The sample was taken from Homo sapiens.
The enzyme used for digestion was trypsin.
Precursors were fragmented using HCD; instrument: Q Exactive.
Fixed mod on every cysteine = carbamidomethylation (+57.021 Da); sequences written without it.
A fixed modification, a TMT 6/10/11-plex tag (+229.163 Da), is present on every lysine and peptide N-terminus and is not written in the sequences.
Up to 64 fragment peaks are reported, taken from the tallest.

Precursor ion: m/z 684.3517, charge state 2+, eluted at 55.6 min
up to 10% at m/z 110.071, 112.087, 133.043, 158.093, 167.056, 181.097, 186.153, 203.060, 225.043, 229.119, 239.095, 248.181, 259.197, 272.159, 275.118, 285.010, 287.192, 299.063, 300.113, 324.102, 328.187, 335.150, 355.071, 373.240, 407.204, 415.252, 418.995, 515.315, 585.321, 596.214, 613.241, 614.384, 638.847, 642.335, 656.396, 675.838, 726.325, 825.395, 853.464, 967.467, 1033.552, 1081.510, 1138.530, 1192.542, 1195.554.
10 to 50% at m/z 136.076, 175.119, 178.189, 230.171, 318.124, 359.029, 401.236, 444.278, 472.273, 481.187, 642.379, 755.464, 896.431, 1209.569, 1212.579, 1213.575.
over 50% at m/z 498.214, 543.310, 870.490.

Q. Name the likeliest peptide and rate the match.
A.
#1 GNAAVLDYCR (prob. 0.99)

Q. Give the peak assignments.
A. 498.214: y3; 870.490: b7; 543.310: b4; 642.379: b5; 175.119: y1; 230.171: whole tag; 318.124: y2-NH3; 472.273: b3; 136.076: Y immonium; 444.278: a3; 401.236: b2; 755.464: b6; 896.431: y7; 481.187: y3-NH3; 967.467: y8; 287.192: b1; 133.043: C(cam) immonium; 158.093: y1-NH3; 614.384: a5; 613.241: y4; 335.150: y2; 675.838: prec-NH3++; 373.240: a2; 515.315: a4; 825.395: y6; 726.325: y5; 324.102: internal-YC; 596.214: y4-NH3; 1033.552: b8; 1081.510: y9; 259.197: a1; 112.087: R-NH3 immonium; 328.187: internal-VLD; 229.119: internal-LD; 853.464: b7-NH3

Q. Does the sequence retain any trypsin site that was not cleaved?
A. No, none.

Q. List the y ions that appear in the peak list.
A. y1, y2, y3, y4, y5, y6, y7, y8 and y9.

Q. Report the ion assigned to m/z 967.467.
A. The peak at m/z 967.467 belongs to y8, i.e. the last 8 residues (AAVLDYCR), charge 1+.

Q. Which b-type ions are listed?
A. b1, b2, b3, b4, b5, b6, b7 and b8.